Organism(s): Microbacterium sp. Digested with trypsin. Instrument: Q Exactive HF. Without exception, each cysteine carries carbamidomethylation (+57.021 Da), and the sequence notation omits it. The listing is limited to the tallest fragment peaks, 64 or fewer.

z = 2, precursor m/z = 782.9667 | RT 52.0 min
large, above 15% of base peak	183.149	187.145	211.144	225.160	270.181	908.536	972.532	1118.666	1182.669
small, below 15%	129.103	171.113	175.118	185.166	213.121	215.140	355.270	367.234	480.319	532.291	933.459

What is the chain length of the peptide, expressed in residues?
It contains 14 residues.

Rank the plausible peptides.
LGVIPIPTNKPM(+15.99)IR
Match confidence: 99%
Other contenders: none in contention

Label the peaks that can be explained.
171.113 b2+, 175.118 y1+, 183.149 internal IP-CO, 211.144 internal IP, 270.181 b3+, 367.234 internal GVIP, 480.319 b5+, 532.291 y4+, 908.536 y8-CH4SO+, 972.532 y8+, 1118.666 y10-CH4SO+, 1182.669 y10+

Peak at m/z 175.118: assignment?
m/z 175.118, ion y1+, the last residue (R), charge 1+.

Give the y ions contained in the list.
y1, y4, y8 and y10.